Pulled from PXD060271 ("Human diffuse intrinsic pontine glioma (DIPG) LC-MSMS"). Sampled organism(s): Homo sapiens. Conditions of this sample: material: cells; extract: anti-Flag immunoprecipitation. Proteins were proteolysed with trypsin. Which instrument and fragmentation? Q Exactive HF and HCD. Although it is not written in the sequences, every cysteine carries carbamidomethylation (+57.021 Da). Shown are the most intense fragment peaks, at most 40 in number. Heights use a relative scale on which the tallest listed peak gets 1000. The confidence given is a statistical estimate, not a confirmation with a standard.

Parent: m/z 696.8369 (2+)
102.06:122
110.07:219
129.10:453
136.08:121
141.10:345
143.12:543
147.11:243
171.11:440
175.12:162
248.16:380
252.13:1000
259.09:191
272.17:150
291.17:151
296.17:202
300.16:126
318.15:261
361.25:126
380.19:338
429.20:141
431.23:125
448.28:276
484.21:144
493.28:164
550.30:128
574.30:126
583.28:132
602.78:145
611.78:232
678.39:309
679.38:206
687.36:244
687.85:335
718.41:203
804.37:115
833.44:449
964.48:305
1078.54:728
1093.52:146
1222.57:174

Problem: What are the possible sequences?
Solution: AVEEMN(deam)GKEISGK
Match probability: 0.99
Could also be: none close

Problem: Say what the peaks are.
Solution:
immonium E	102.06
y1-H2O	129.10
a2	143.12
y1	147.11
b2	171.11
y3	291.17
b4	429.20
y11-H2O++	602.78
y11++	611.78
y7	718.41
y8	833.44
y9	964.48
y10	1093.52
y11	1222.57